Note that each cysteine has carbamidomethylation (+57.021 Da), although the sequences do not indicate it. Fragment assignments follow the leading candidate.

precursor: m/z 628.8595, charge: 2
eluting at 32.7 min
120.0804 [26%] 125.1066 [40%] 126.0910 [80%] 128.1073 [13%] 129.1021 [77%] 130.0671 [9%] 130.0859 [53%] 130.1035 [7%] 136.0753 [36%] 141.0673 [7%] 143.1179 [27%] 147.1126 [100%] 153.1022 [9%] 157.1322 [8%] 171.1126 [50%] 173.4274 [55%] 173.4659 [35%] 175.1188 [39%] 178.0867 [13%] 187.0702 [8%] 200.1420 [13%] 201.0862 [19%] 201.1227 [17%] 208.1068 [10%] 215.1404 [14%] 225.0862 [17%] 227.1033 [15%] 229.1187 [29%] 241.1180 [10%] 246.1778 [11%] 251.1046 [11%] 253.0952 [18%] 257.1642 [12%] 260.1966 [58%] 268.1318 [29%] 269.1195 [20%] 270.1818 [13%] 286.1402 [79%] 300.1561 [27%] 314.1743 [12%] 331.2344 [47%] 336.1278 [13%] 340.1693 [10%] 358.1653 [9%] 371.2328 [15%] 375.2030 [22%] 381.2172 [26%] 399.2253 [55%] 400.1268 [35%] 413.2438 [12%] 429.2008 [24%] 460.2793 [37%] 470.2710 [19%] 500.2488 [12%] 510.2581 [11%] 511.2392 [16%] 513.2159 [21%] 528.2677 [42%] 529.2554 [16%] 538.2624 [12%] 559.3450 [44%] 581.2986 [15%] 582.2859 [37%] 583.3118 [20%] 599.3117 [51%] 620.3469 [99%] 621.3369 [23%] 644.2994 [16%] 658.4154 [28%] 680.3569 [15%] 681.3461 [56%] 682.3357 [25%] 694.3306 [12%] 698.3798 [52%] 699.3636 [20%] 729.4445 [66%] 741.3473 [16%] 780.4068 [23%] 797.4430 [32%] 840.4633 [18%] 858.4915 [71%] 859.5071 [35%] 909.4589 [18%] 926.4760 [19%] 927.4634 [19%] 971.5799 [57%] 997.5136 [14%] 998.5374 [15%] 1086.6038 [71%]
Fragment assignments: 147.1126 = y1 +K | 260.1966 = y2 +L | 331.2344 = y3 +A | 460.2793 = y4 +E | 559.3450 = y5 +V | 658.4154 = y6 +V | 729.4445 = y7 +A | 858.4915 = y8 +E | 971.5799 = y9 +I | 1086.6038 = y10 +D | 171.1126 = b1 +[Acetyl]-K | 286.1402 = b2 +D | 399.2253 = b3 +I | 528.2677 = b4 +E | 599.3117 = b5 +A | 300.1561 = b5++ | 698.3798 = b6 +V | 797.4430 = b7 +V | 926.4760 = b8 +E | 997.5136 = b9 +A | 129.1021 = y1-H2O | 130.0859 = y1-NH3 | 268.1318 = b2-H2O | 381.2172 = b3-H2O | 510.2581 = b4-H2O | 511.2392 = b4-NH3 | 581.2986 = b5-H2O | 582.2859 = b5-NH3 | 680.3569 = b6-H2O | 681.3461 = b6-NH3 | 780.4068 = b7-NH3 | 909.4589 = b8-NH3 | 143.1179 = a1 | 371.2328 = a3 | 620.3469 = parent-NH3++ | 201.0862 = int EA | 201.1227 = int DI-CO | 229.1187 = int DI | 270.1818 = int AVV | 314.1743 = int IEA | 429.2008 = int DIEA | 130.1035 = y1-H2O M+1
Likeliest peptide: [Acetyl]-KDIEAVVEALK (prob. 0.90)
Mods: acetylation on the N-terminus | Formula: C56H97N13O19 | Theoretical neutral mass: 1255.7024 Da | Mass error: +1.7 ppm | Share of listed intensity explained: 64% | Organism: Fusobacterium nucleatum | Order not fixed by the main ion series: none

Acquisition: The sample under study is from Fusobacterium nucleatum subsp. nucleatum ATCC 23726. Protein cleavage by trypsin. The peptide ions were fragmented by HCD; the mass spectrometer was Orbitrap Fusion.